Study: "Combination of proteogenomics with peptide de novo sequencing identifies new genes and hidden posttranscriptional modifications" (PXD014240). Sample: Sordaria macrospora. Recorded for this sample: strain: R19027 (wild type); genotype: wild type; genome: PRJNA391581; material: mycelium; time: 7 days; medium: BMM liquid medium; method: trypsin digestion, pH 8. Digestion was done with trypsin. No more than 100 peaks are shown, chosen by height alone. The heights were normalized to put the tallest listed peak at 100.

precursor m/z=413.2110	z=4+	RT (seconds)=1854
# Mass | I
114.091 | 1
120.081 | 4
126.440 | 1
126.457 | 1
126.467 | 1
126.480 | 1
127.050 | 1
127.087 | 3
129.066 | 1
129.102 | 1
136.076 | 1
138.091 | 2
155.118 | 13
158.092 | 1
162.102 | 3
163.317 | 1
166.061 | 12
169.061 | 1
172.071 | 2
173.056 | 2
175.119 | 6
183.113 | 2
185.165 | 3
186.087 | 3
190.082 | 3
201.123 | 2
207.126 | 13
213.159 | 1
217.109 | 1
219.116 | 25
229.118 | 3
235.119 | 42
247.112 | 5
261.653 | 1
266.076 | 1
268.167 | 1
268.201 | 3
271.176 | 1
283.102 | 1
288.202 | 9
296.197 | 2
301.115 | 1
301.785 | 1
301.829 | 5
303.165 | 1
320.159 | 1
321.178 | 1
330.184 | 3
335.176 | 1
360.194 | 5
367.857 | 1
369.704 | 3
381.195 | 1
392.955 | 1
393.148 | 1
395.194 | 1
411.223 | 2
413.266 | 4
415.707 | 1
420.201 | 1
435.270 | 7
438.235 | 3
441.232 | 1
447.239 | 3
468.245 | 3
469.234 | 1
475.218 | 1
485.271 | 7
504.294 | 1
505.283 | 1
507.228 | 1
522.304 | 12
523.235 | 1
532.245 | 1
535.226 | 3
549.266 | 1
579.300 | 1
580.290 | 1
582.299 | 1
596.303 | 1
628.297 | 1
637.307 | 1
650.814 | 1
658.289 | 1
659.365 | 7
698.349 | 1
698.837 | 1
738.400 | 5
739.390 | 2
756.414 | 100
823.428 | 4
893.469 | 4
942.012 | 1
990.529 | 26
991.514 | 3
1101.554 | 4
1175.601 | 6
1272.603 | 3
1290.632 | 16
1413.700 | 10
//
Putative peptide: M[+15.9949]VIDGQPHPHSFLR (confident)
Mods: oxidation on M1
Elemental formula: C73H112N22O20S
Calculated monoisotopic mass: 1648.8144 Da
Mass error: +0.3 ppm
Cleavages seen: 12 of 13
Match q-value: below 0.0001
Source protein: Uricase (SMACR_02127, A0A8S8ZWE1)
Residues: 123-136
Protein's organism: Sordaria macrospora
Interpreted peaks: y1 +R = 175.119, y2 +L = 288.202, y3 +F = 435.270, y4 +S = 522.304, y4²⁺ = 261.653, y5 +H = 659.365, y5²⁺ = 330.184, y6 +P = 756.414, y7 +H = 893.469, y7²⁺ = 447.239, y8 +P = 990.529, y10 +GQ = 1175.601, y11 +D = 1290.632, b2 +M[+15.9949]V = 247.112, b3 +I = 360.194, b4 +D = 475.218, b5 +G = 532.245, y1-NH3 = 158.092, y2-NH3 = 271.176, y4-H2O = 504.294, y4-NH3 = 505.283, y5-H2O²⁺ = 321.178, y6-H2O = 738.400, y6-NH3 = 739.390, y6-H2O²⁺ = 369.704, y7-H2O²⁺ = 438.235, y9-NH3 = 1101.554, y10-H2O²⁺ = 579.300, y11-NH3²⁺ = 637.307, b2-CH4SO = 183.113, b3-CH4SO = 296.197, b4-CH4SO = 411.223, b5-CH4SO = 468.245, b6-CH4SO = 596.303, a2 = 219.116, internal DG = 173.056, internal VI-CO = 185.165, internal GQ = 186.087, internal ID-CO = 201.123, internal PH-CO = 207.126, internal VI = 213.159, internal ID = 229.118, internal PH = 235.119, internal DGQ = 301.115, internal GQPH = 420.201, internal PHSFL = 582.299, immonium F = 120.081